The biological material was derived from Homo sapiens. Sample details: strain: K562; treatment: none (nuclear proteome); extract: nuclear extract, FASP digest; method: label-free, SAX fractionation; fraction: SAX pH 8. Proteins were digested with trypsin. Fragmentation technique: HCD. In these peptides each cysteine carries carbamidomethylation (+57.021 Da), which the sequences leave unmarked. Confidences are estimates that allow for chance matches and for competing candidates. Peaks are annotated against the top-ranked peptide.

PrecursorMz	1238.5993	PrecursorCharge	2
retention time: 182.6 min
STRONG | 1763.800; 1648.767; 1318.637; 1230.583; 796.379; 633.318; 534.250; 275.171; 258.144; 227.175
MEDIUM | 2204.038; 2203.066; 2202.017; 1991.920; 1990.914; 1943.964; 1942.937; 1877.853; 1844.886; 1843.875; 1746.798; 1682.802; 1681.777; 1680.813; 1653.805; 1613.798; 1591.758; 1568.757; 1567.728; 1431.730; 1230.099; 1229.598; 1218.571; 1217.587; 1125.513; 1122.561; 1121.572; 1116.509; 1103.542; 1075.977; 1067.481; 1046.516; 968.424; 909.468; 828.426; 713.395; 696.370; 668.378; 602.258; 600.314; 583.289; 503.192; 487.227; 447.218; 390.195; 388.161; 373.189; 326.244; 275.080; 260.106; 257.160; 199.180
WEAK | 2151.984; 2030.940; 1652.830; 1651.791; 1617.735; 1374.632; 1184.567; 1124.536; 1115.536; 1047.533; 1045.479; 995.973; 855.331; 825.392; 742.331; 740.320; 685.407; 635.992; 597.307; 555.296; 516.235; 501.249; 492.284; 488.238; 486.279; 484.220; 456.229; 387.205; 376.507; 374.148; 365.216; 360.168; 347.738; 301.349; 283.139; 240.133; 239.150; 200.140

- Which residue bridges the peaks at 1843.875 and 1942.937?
  The gap equals 99.062 and corresponds to valine (V), which has a residue mass of 99.068.

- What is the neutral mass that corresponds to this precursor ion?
  2475.184 Da, i.e. (m/z − 1.00728) × 2.

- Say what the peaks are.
  534.250 is y5; 796.379 is y7; 1648.767 is y15; 275.171 is y2; 1763.800 is y16; 227.175 is b2; 633.318 is y6; 258.144 is y2-NH3; 1318.637 is y12; 1217.587 is y11; 909.468 is y8; 447.218 is y4; 828.426 is b7; 1680.813 is b15; 600.314 is b5; 257.160 is y2-H2O; 1230.099 is precursor-NH3++; 1431.730 is y13; 1103.542 is y10; 2202.017 is b20; 275.080 is internal CN; 1567.728 is b14; 1942.937 is b17; 713.395 is b6; 1844.886 is b16 iso1; 1075.977 is y19++; 199.180 is a2; 583.289 is b5-NH3; 1843.875 is b16; 503.192 is internal CNID; 1046.516 is y9; 1067.481 is y19-NH3++; 1991.920 is y18 iso1; 326.244 is b3; 1229.598 is precursor-H2O++; 1591.758 is y14; 260.106 is internal VC; 1125.513 is y20++; 696.370 is b6-NH3; 373.189 is internal LVC; 1990.914 is y18; 390.195 is y3; 388.161 is internal CNI; 1116.509 is y20-H2O++; 516.235 is y5-H2O; 1045.479 is b9; 374.148 is internal VCN; 1652.830 is a15; 995.973 is y18++; 486.279 is b4; 685.407 is a6

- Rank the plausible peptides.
  LLVCNIDGCLTNGHIYVSGDQK 0.99

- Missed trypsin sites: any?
  Zero missed sites.

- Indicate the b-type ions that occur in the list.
  b2, b3, b4, b5, b6, b7, b9, b14, b15, b16, b17 and b20.